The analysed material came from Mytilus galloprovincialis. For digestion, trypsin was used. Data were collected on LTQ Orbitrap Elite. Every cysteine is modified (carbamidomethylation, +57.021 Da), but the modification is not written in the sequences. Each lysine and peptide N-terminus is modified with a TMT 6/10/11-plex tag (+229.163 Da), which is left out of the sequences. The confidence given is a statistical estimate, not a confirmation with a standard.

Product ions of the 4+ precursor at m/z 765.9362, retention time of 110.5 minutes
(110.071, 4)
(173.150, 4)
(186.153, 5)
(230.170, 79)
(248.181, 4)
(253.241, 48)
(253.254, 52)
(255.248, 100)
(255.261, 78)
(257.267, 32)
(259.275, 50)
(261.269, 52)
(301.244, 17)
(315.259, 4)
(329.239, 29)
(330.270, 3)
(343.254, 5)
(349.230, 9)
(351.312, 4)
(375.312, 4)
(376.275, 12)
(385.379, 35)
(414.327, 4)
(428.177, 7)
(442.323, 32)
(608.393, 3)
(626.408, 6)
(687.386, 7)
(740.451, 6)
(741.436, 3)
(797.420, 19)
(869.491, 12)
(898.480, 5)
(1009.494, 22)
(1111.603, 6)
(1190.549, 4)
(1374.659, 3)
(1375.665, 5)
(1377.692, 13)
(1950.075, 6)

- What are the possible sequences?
  1) VLPSNEIEPEKKPDFCNK (confidence 99%)

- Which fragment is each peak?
  y1 = 376.275; y4 = 797.420; y6 = 1009.494; b1 = 329.239; b2 = 442.323; b4 = 626.408; b5 = 740.451; b6 = 869.491; b4-H2O = 608.393; a1 = 301.244; a2 = 414.327; internal PSNE = 428.177; cleaved tag = 230.170

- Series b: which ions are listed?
  b1, b2, b4, b5 and b6.